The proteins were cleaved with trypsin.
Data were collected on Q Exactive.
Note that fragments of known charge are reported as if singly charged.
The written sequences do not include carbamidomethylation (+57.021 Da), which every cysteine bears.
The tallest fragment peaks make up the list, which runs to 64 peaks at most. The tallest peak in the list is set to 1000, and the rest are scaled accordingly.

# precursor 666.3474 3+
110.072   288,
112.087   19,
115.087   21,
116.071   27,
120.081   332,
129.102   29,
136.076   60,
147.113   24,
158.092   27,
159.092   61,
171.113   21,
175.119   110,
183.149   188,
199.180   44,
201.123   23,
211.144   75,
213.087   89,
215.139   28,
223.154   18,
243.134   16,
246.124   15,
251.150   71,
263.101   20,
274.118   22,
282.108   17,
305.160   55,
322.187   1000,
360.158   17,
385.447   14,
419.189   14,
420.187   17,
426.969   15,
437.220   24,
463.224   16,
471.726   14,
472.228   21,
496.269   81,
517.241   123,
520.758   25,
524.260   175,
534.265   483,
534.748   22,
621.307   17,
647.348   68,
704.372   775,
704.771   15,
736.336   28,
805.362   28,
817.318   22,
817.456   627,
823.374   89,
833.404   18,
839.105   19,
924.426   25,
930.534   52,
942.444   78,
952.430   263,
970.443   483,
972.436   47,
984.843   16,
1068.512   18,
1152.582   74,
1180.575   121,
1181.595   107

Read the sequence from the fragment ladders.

The 3+ precursor at m/z 666.3474 corresponds to a neutral mass of 1996.020 Da.

y series, read from the C-terminus, starting from water plus a proton (19.018):
y1 175.119: +156.101 = R
y2 322.187: +147.068 = F
y3 437.220: +115.033 = D
y4 534.265: +97.045 = P
y5 647.348: +113.083 = L/I
y6 704.372: +57.024 = G
y7 817.456: +113.084 = L/I
y8 930.534: +113.078 = L/I
Subtracting the last y ion from MH+: 1066.49 = an unassigned stretch

b-ion series, N-terminus onward, starting at 1.007 (a proton):
b2 274.118: +273.111 = maybe C(+57.02) + L/I, or S + W; order not shown
b4 524.260: +250.142 = maybe H + L/I; order not shown
b5 621.307: +97.047 = P
b6 736.336: +115.029 = D
b7 823.374: +87.038 = S
b8 970.443: +147.069 = F
b10 1180.575: +210.132 = maybe L/I + P; order not shown

Between the cleavages of b 970.443 and y 930.534, by the precursor mass: 97.06 = P

What the steps support is [gap 273.111][gap 250.142]PDSFPLLGLPDFR; they leave the rest open. Read L as L or I.

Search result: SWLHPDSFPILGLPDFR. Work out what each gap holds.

273.111: SW, 273.111 by calculation
250.142: LH, 250.143 by calculation
The peptide's calculated mass is 1996.021 Da.

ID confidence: 0.99
Peaks accounted for: [(110.072, "Imm-H"), (112.087, "Imm-R-17"), (120.081, "Imm-F"), (158.092, "y1-17"), (159.092, "Imm-W"), (171.113, "internal LG"), (175.119, "y1"), (183.149, "internal PI-28"), (211.144, "internal PI"), (213.087, "internal PD"), (223.154, "internal LH-28"), (246.124, "a2"), (251.150, "internal LH"), (263.101, "internal DF"), (274.118, "b2"), (305.160, "y2-17"), (322.187, "y2"), (360.158, "internal PDF"), (420.187, "y3-17"), (437.220, "y3"), (496.269, "a4"), (517.241, "y4-17"), (524.260, "b4"), (534.265, "y4"), (621.307, "b5"), (647.348, "y5"), (704.372, "y6"), (736.336, "b6"), (805.362, "b7-18"), (817.456, "y7"), (823.374, "b7"), (930.534, "y8"), (942.444, "a8"), (952.430, "b8-18"), (970.443, "b8"), (1152.582, "a10"), (1180.575, "b10")]